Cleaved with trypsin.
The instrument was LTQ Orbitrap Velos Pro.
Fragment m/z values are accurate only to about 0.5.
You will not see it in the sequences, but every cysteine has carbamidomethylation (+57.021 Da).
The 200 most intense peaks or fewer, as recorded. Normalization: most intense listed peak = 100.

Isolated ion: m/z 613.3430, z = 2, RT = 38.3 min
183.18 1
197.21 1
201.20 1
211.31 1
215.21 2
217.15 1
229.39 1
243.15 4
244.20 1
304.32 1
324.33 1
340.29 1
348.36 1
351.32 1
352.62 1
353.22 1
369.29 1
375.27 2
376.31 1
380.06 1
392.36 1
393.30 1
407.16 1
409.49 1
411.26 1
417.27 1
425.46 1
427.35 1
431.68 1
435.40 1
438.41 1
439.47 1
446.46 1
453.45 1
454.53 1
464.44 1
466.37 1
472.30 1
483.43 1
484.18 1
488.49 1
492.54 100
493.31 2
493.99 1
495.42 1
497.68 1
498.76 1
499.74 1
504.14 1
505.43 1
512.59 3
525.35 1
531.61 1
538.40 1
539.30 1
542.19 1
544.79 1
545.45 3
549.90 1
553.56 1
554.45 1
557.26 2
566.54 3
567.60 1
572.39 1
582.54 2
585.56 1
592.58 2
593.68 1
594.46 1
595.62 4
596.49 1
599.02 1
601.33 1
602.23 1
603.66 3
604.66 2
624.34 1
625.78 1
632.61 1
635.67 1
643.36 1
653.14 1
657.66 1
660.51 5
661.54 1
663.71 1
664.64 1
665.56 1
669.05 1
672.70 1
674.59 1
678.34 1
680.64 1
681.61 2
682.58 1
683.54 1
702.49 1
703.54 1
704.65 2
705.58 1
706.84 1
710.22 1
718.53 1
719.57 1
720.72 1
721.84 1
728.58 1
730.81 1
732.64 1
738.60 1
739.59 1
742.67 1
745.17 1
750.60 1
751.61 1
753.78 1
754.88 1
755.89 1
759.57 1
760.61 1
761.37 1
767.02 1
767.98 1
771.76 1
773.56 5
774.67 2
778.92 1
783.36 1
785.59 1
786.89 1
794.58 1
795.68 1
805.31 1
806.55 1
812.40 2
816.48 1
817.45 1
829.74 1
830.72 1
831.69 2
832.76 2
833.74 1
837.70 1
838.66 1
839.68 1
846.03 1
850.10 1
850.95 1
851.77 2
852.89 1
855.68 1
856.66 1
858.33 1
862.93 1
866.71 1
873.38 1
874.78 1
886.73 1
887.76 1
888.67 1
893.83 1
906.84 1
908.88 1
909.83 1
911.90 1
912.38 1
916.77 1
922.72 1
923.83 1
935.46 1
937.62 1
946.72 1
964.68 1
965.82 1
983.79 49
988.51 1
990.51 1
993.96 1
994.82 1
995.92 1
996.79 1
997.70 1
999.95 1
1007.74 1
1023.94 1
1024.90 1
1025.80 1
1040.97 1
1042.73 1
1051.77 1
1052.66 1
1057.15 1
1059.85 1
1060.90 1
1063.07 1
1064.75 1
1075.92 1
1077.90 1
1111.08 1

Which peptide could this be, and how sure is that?
IEPILDGLAER
Match confidence: 99%

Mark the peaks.
y9++ 492.54
y9+ 983.79
y7+ 773.56
y6+ 660.51
b2+ 243.15
y5+ 545.45
b5+ 566.54
a2+ 215.21
b8+ 851.77
y7+ iso1 774.67
y10++ 557.26
y6+ iso1 661.54
b8+ iso1 852.89
b5+ iso1 567.60

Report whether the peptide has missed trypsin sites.
It has none.